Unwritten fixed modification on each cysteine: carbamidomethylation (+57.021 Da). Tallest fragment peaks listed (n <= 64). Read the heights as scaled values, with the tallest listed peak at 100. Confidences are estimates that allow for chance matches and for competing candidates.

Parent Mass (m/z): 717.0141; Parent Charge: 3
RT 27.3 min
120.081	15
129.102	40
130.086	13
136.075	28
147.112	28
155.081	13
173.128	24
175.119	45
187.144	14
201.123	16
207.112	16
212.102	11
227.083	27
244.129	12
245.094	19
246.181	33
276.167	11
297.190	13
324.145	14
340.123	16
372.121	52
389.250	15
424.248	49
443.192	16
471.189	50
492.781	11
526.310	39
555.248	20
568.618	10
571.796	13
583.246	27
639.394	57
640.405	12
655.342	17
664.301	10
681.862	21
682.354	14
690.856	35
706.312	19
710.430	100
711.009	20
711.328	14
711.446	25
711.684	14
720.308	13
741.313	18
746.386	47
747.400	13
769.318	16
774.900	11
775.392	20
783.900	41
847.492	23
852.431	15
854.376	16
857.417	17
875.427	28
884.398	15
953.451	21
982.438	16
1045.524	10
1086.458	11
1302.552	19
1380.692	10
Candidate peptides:
1. SGVSDHWALD(-h2o)DHHALHLTR: 0.45
2. SGVSDHWALDD(-h2o)HHALHLTR: 0.45
Organism: Homo sapiens
Measured neutral mass: 2148.020 Da
Explained peaks under the best match: 175.119 y1; 244.129 b3; 276.167 y2; 324.145 int HW; 340.123 int SDH; 389.250 y3; 424.248 y7^2+; 492.781 y8^2+; 526.310 y4; 583.246 b6; 639.394 y5; 655.342 y11^2+; 681.862 y12-18^2+; 682.354 y12-17^2+; 690.856 y12^2+; 710.430 y6; 711.009 parent-18^3+; 720.308 b13^2+; 769.318 b7; 774.900 y13-18^2+; 775.392 y13-17^2+; 783.900 y13^2+; 847.492 y7; 852.431 y14^2+; 953.451 b9; 1302.552 b12

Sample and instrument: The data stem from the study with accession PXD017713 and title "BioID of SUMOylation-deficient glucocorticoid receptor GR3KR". This sample is of Homo sapiens origin. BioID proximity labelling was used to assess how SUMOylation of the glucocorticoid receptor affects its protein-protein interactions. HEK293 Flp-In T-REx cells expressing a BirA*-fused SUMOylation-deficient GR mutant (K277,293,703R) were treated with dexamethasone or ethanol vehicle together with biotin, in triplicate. Sample details: strain: Flp-In 293 T-REx; material: cells; genotype: BirA*-GR3KR SUMOylation-deficient glucocorticoid receptor (K277,293,703R), tetracycline-inducible; treatment: dexamethasone; time: 6 h; extract: Strep-Tactin biotin pull-down. The proteins underwent trypsin digestion. Instrument = LTQ Orbitrap Elite; fragmentation = HCD.